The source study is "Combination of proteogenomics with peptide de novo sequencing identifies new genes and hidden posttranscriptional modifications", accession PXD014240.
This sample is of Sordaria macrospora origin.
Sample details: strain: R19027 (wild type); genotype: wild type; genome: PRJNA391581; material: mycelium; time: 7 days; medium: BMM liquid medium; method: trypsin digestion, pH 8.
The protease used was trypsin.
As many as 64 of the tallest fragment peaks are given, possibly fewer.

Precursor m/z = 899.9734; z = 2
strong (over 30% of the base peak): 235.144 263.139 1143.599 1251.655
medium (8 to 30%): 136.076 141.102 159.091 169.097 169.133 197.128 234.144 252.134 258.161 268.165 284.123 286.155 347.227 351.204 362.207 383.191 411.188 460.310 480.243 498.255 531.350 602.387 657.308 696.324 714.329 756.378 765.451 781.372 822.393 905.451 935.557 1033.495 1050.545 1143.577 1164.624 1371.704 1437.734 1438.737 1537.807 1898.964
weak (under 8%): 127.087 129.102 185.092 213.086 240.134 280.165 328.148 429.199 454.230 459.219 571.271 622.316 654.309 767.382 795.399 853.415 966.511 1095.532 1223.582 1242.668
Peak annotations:
y1-H2O: 129.102
Imm-Y: 136.076
Imm-W: 159.091
y2: 234.144
a2: 235.144
b2: 263.139
y3: 347.227
b3: 362.207
y4: 460.310
y5: 531.350
y6: 602.387
y7: 765.451
y9: 935.557
y11: 1164.624
y12: 1251.655
y13: 1437.734
y13+i: 1438.737
Ranked matches: {"YVVWSNDGLYAALLSK": "secure, 99%"}
Elemental formula: C85H127N19O24; Calculated monoisotopic mass: 1797.9301 Da; Explained intensity: 39%; Bonds covered: 11 of 15; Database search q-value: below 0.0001; Measured neutral mass: 1797.932 Da; Residues the ladder does not order: Y1-V2, N6-D7, G8-L9, S15-K16